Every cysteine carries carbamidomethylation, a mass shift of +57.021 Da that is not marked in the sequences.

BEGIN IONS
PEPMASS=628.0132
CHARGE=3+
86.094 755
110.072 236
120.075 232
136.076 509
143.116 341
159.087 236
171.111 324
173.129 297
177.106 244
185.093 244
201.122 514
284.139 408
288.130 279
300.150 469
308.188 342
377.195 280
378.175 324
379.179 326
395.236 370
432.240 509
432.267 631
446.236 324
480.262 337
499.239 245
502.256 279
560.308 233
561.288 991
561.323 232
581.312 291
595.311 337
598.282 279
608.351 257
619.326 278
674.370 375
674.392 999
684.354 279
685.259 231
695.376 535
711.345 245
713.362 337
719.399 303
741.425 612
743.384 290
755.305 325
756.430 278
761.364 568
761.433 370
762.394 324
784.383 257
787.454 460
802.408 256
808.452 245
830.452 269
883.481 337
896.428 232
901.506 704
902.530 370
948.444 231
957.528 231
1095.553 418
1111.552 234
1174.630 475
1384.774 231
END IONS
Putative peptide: AVETPPLSSVNLLEGLSR
Estimated probability: 0.99
Molecular formula: C82H140N22O28
Monoisotopic mass: 1881.0207 Da
Intensity explained: 32%
Bond coverage: 10 of 17
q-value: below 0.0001
Neutral mass: 1881.018 Da
Fragment ions: 674.392 [y6], 561.288 [y5], 86.094 [Imm-L/I], 901.506 [y8], 741.425 [y14²⁺], 1174.630 [y11], 300.150 [b3], 787.454 [y7], 1095.553 [b11], 143.116 [a2], 595.311 [b6], 883.481 [y8-H2O], 171.111 [b2], 1384.774 [y13]

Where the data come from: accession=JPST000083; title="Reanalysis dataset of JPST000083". Sample from Homo sapiens. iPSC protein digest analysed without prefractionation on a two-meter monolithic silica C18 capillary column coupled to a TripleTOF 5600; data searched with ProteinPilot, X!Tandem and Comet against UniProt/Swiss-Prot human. Recorded for this sample: strain: 414C2 induced pluripotent stem cell line; material: cells. Peptides were generated by digestion with trypsin. For these measurements the instrument was TripleTOF 5600.